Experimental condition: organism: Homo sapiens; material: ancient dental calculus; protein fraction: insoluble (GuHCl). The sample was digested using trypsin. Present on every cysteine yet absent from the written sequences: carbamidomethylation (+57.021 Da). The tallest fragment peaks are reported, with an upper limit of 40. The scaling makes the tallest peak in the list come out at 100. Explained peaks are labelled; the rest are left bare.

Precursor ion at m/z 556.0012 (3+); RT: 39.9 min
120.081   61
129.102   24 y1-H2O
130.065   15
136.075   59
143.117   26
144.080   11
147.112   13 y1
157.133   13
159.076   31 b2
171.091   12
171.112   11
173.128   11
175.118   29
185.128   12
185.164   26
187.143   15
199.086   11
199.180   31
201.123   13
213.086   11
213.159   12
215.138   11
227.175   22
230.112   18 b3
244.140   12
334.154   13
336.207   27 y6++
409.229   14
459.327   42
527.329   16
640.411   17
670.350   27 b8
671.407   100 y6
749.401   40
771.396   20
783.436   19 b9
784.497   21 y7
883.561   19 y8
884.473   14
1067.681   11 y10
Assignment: TGAAQAVALVIPELKGK
Assignment confidence: low, 50%
Other candidates: TGAAQAVALVLPELKGK (low, 50%)
Neutral mass: 1664.982 Da